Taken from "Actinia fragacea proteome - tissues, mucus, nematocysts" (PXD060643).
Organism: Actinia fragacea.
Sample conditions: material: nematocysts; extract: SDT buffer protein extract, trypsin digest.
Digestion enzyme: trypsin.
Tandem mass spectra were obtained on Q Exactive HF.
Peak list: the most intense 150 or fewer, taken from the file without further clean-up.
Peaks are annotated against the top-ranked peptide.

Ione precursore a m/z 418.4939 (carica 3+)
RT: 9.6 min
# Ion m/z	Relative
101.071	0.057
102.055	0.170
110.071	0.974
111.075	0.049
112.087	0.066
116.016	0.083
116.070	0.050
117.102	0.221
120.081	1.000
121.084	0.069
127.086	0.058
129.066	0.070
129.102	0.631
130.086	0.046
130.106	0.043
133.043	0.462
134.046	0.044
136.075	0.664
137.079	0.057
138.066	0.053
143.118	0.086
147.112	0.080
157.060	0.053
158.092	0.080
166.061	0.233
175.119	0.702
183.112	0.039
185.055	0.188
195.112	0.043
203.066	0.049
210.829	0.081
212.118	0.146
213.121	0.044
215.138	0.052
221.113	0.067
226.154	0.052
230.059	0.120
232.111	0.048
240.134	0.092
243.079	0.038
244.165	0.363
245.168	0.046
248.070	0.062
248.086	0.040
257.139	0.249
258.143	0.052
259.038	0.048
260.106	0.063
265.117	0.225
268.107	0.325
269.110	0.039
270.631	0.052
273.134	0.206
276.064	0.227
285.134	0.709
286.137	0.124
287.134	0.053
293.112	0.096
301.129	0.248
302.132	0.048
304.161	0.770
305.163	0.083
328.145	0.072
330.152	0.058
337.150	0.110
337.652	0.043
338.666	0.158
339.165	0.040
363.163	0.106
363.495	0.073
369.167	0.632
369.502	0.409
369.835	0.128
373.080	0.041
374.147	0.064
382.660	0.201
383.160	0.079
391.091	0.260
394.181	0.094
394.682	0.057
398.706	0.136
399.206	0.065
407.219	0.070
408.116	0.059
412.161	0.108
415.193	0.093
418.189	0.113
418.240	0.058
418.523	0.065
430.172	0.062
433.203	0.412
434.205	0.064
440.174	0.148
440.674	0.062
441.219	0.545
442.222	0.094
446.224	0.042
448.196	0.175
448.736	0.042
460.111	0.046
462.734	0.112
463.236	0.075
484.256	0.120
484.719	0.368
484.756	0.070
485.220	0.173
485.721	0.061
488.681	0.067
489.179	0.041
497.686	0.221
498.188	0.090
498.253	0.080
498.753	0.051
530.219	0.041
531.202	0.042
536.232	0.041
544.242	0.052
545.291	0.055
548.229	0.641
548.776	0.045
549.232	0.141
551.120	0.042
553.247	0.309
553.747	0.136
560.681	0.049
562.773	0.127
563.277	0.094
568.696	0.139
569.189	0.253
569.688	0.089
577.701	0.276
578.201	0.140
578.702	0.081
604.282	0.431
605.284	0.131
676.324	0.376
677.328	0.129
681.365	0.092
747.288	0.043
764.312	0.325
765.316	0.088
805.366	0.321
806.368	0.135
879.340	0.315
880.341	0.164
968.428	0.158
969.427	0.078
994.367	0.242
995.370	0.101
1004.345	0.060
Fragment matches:
  175.119 y1
  304.161 y2
  441.219 y3
  221.113 y3 2+
  604.282 y4
  764.312 y5
  382.660 y5 2+
  879.340 y6
  440.174 y6 2+
  994.367 y7
  497.686 y7 2+
  577.701 y8 2+
  260.106 b2
  158.092 y1-NH3
  287.134 y2-NH3
  747.288 y5-NH3
  374.147 y5-NH3 2+
  488.681 y7-H2O 2+
  568.696 y8-H2O 2+
  569.189 y8-NH3 2+
  232.111 a2
  391.091 int. C(cam)DD
  412.161 int. YHE-H2O
  430.172 int. YHE
  551.120 int. C(cam)DDC(cam)
  102.055 imm. E
  110.071 imm. H
  112.087 imm. R-NH3
  133.043 imm. C(cam)
  136.075 imm. Y
  111.075 imm. H isotope
  134.046 imm. C(cam) isotope
  137.079 imm. Y isotope
  305.163 y2 isotope
  383.160 y5 2+ isotope
  440.674 y6 2+ isotope
  442.222 y3 isotope
  489.179 y7-H2O 2+ isotope
  498.188 y7 2+ isotope
  569.688 y8-NH3 2+ isotope
  578.201 y8 2+ isotope
  578.702 y8 2+ 2nd isotope
  605.284 y4 isotope
  765.316 y5 isotope
  880.341 y6 isotope
  995.370 y7 isotope
Proposed peptides:
- VC(cam)DDC(cam)YHER 0.99
Mods: carbamidomethylation on C2 and carbamidomethylation on C5; Molecular formula: C49H72N16O19S2; Calculated monoisotopic mass: 1252.4601 Da; Error: -0.2 ppm; Intensity explained: 39%; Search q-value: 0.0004; Protein match: Four and a half LIM domains protein 2-like (LOC116299766, A0A6P8IAU5); Termini: one end was not made by the enzyme; Stretches of unproven order: none